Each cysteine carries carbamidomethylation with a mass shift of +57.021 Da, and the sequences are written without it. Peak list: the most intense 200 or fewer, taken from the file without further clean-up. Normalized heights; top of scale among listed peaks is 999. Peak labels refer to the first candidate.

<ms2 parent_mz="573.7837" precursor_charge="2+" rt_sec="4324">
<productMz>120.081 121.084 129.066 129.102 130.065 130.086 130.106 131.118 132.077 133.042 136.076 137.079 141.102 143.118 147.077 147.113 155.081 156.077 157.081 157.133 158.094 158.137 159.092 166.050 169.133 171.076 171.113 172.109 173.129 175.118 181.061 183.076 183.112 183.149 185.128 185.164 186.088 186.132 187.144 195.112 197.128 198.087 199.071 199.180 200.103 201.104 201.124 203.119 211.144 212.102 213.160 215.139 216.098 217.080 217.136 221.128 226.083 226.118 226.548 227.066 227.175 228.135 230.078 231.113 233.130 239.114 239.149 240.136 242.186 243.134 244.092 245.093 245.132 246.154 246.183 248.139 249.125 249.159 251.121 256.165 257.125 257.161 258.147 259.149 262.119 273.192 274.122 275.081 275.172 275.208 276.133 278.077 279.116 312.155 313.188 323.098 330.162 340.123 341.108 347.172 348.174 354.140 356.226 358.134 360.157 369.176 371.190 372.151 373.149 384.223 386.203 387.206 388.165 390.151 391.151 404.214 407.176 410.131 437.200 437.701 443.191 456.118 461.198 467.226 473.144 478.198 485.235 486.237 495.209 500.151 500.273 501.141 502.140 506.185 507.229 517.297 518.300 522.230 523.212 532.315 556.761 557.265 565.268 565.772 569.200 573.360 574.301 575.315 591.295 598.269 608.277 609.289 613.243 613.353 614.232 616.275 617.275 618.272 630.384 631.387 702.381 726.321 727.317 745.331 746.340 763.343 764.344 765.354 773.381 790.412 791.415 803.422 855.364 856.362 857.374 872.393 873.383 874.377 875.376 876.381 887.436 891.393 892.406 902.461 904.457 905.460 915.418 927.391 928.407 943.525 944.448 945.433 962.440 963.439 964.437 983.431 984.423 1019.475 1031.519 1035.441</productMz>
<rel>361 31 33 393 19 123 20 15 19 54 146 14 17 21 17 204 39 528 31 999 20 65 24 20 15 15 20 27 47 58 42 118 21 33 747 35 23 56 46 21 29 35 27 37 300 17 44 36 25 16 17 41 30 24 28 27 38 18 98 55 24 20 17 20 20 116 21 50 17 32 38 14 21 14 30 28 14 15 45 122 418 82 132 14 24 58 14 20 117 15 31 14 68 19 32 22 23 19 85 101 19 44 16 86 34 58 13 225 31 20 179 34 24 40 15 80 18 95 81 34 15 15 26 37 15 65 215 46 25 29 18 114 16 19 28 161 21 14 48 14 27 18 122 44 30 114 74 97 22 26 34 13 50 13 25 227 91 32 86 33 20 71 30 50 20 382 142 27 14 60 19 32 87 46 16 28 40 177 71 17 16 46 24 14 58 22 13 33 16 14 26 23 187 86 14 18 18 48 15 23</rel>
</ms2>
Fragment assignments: Imm-F = 120.081; Imm-F M+1 = 121.084; y1 = 156.077; y1 M+1 = 157.081; a2 = 157.133; a2 M+1 = 158.137; int AQ-CO = 172.109; b2 = 185.128; b2 M+1 = 186.132; int DT-H2O = 199.071; int AQ = 200.103; int AQ M+1 = 201.104; int DT = 217.080; int ML-CO = 217.136; y2-H2O = 239.114; int ML = 245.132; int QF-CO = 248.139; int FM-CO = 251.121; b3 = 256.165; y2 = 257.125; int QF = 276.133; int FM = 279.116; int LAQ = 313.188; int AQF = 347.172; int AQF M+1 = 348.174; y3-H2O = 354.140; a4 = 356.226; int MLD = 360.157; y3 = 372.151; b4 = 384.223; int QFM = 407.176; y7-H2O++ = 437.200; y7-H2O++ M+1 = 437.701; y4-H2O = 467.226; y4 = 485.235; y4 M+1 = 486.237; int FMLD = 507.229; precursor-NH3++ = 565.268; precursor-NH3++ M+1 = 565.772; y5-H2O = 598.269; y5 = 616.275; y5 M+1 = 617.275; y5 M+2 = 618.272; y6-H2O = 745.331; y6-H2O M+1 = 746.340; y6 = 763.343; y6 M+1 = 764.344; y6 M+2 = 765.354; y7-H2O = 873.383; y7-NH3 = 874.377; y7-NH3 M+1 = 875.376; y7-NH3 M+2 = 876.381; y7 = 891.393; y8 = 962.440; y8 M+1 = 963.439; y8 M+2 = 964.437
Putative IDs:
1. ALAQFMLDTH, probability 99%
Theoretical neutral mass: 1145.5539 Da
Protein's organism: Fervidobacterium pennivorans
Termini: one end was not made by the enzyme
Residues whose order the peaks leave open: A1-L2

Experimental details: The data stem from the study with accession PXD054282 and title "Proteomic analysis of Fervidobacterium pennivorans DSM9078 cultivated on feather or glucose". The sample was obtained from Fervidobacterium pennivorans DSM 9078. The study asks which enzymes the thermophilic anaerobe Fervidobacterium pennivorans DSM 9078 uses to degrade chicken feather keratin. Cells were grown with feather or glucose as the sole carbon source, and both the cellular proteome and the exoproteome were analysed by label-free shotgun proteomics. Cleaved with trypsin. Note that the instrument was Orbitrap Exploris 480.